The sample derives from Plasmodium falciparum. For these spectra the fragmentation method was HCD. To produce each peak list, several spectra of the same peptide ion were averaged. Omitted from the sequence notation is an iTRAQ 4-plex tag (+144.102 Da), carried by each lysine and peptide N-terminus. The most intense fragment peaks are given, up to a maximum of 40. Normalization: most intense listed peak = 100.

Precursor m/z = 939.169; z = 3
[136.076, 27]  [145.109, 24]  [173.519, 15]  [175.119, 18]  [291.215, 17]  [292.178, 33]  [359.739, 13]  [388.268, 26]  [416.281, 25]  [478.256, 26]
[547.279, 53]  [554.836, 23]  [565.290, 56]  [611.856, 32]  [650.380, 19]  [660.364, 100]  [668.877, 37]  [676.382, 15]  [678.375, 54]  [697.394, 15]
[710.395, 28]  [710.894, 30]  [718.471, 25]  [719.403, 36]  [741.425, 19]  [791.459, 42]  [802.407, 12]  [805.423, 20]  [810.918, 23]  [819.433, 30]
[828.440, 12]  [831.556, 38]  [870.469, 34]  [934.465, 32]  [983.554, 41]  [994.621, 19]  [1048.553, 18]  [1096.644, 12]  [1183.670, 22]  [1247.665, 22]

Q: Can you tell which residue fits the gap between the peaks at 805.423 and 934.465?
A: The observed gap, 129.042, agrees with the residue mass of glutamate (E), 129.043.

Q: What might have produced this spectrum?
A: KTSLLYNNNTMSIIEEALM[Oxidation]GIR
Est. probability: 0.99

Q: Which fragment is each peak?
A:
y1	175.119
y6	676.382
y7	805.423
y8	934.465
y11	1247.665
b4	718.471
b4^2	359.739
b5	831.556
b5^2	416.281
b6	994.621
b7^2	554.836
b8^2	611.856
b9^2	668.877
b10^2	719.403
b12^2	828.440
y7-CH4SO	741.425
y8-CH4SO	870.469
y9-CH4SO	983.554
y10-CH4SO	1096.644
y11-CH4SO	1183.670
b9-NH3^2	660.364
b10-H2O^2	710.395
b10-NH3^2	710.894
b12-H2O^2	819.433
imm Y	136.076
tag ion	145.109

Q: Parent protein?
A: Multidrug resistance protein 1 (PF3D7_0523000, Q7K6A5), residues 221 to 242.

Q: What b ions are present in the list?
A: b4, b5, b6, b7, b8, b9, b10 and b12.

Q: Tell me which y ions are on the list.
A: y1, y6, y7, y8 and y11.

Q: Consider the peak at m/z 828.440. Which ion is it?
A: m/z 828.440 is due to b12^2, that is, the first 12 residues (KTSLLYNNNTMS), charge 2+.